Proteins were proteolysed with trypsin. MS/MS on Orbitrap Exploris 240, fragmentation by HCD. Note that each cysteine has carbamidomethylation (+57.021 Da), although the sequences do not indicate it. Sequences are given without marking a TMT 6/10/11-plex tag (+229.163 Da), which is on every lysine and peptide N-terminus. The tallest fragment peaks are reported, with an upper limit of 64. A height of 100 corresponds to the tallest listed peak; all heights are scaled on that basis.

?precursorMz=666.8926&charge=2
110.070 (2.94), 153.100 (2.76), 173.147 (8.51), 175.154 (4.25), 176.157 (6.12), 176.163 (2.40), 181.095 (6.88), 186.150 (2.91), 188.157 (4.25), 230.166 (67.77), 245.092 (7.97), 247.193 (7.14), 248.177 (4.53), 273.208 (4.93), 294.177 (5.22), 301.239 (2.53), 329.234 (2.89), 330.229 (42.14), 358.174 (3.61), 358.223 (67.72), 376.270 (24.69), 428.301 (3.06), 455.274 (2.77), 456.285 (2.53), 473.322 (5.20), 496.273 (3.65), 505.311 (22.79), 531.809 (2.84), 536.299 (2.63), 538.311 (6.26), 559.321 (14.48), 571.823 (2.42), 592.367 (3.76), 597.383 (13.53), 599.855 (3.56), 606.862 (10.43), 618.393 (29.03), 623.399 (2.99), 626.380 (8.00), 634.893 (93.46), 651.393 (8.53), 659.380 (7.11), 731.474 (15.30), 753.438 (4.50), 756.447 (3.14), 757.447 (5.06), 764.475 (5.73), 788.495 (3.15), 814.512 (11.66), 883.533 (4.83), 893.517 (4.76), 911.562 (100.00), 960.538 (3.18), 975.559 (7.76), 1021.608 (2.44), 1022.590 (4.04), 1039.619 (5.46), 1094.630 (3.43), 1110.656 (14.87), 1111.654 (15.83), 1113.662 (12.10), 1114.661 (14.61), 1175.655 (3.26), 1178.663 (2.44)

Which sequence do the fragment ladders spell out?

The precursor, m/z 666.8926 with charge state 2+, has neutral mass 1331.771 Da.

y ions read from the C-terminal end; the starting point is water plus a proton (19.018):
y1 376.270: +357.252 = K(+229.16)
y2 505.311: +129.041 = E
y3 618.393: +113.082 = L/I
y4 731.474: +113.081 = L/I
y6 975.559: +244.085 = a gap that fits D + E, or M(+15.99) + P (order open)
MH+ minus the last y ion: 357.22 = Q with the terminal +229.16

b series, N-terminal end first, starting from the mass of a proton (1.007):
b1 358.223: +357.216 = Q with the terminal +229.16
b2 455.274: +97.051 = P

From b 455.274, y 731.474 and the neutral mass: 147.04 = M(+15.99)

The matched peptide reads QPM[Oxidation]ILEK and has a calculated mass of 1331.789 Da. The steps do not tell L from I, so the letters chosen there are not shown by the ladders.

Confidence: very high, 99%
Fragment annotation: 376.270 -> y1; 505.311 -> y2; 618.393 -> y3; 731.474 -> y4; 975.559 -> y6; 358.223 -> b1; 455.274 -> b2; 814.512 -> y5-64; 911.562 -> y6-64; 538.311 -> b3-64; 651.393 -> b4-64; 764.475 -> b5-64; 893.517 -> b6-64; 330.229 -> a1; 634.893 -> precursor-64(2+); 358.174 -> int(PM[Oxidation]I); 230.166 -> intact tag